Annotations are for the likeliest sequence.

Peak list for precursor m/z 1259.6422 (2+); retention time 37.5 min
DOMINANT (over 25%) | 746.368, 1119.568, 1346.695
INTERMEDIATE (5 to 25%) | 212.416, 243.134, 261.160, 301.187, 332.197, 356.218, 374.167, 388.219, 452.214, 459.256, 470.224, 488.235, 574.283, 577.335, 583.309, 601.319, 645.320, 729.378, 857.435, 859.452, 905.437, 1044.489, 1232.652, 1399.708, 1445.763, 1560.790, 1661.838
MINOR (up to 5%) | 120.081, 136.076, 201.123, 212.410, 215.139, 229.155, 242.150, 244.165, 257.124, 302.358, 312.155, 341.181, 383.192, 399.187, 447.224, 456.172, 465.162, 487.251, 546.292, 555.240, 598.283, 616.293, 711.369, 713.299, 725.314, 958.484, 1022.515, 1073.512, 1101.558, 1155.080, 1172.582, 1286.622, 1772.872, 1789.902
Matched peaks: 136.076 imm. Y | 201.123 internal-LS | 215.139 a2 | 243.134 b2 | 244.165 y2 | 257.124 internal-QQ | 301.187 y3 | 356.218 b3 | 374.167 internal-SSAQ | 388.219 y4 | 459.256 y5 | 546.292 internal-PYITA | 574.283 y6 | 583.309 b6-18 | 601.319 b6 | 645.320 y7 | 711.369 b7-18 | 729.378 b7 | 746.368 y8 | 857.435 b8 | 859.452 y9 | 958.484 b9 | 1022.515 y10 | 1073.512 b10 | 1101.558 y11-18 | 1119.568 y11 | 1172.582 b11 | 1232.652 y12 | 1286.622 b12 | 1346.695 y13 | 1399.708 b13 | 1445.763 y14 | 1560.790 y15 | 1661.838 y16 | 1789.902 y17
Proposed peptides:
1. IELSSAQQTDVNLPYITADASGPK: high
PTMs: none
Calculated mass: 2517.2599 Da
Mass error: +4.0 ppm
Intensity explained: 73%
Precursor neutral mass: 2517.270 Da
Order taken from the database: I1-E2, S4-A6, P23-K24

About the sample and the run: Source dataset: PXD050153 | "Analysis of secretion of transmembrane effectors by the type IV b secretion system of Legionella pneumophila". Sample organism: Legionella pneumophila. The study asks how transmembrane-domain effectors of Legionella pneumophila are secreted by the type IVb (Dot/Icm) secretion system. Bacterial crude membranes were separated on a sucrose density gradient into 12 fractions, and fractions were analysed by in-gel digestion and LC-MS/MS to profile effector localisation. Some inner membrane samples were urea-extracted before analysis. Cleavage enzyme: trypsin. The instrument in this experiment was Q Exactive; ions were fragmented by HCD.